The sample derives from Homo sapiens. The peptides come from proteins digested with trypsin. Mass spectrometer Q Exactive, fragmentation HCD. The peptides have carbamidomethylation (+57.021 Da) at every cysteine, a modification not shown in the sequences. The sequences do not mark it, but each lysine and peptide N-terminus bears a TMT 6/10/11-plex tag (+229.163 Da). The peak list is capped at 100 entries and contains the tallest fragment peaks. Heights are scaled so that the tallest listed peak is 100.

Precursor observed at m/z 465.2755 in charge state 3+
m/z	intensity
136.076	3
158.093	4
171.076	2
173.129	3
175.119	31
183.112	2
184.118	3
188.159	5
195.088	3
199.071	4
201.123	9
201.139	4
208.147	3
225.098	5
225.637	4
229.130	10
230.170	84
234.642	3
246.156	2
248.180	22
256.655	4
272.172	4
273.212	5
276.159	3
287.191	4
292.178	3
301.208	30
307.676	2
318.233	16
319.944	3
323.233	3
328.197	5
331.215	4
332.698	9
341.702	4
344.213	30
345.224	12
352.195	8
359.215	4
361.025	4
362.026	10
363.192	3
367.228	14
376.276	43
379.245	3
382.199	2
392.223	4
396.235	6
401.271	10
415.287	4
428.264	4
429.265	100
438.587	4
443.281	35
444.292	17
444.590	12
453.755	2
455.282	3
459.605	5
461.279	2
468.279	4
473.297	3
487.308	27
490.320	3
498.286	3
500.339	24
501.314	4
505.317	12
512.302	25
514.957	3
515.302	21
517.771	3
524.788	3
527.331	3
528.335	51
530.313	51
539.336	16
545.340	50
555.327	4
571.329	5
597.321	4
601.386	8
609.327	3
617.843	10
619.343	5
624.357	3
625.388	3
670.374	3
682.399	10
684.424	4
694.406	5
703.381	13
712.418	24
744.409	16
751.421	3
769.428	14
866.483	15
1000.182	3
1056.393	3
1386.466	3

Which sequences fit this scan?
AQVPSHTVVAR, probability 0.99

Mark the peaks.
158.093: y1-NH3; 173.129: int(TV-CO); 175.119: y1; 183.112: int(TV-H2O); 201.123: int(TV); 225.098: int(SH); 229.130: y2-NH3; 230.170: tag ion; 246.156: y2; 273.212: a1; 301.208: b1; 328.197: y3-NH3; 332.698: y6-H2O^2; 341.702: y6^2; 345.224: y3; 401.271: a2; 429.265: b2; 444.292: y4; 500.339: a3; 527.331: y5-H2O; 528.335: b3; 545.340: y5; 625.388: b4; 682.399: y6; 684.424: a5; 694.406: b5-H2O; 712.418: b5; 751.421: y7-H2O; 769.428: y7; 866.483: y8

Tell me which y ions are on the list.
y1, y2, y3, y4, y5, y6, y7 and y8.

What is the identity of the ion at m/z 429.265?
The identity of the m/z 429.265 peak is b2: the first 2 residues (AQ), charge 1+.

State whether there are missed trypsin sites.
None.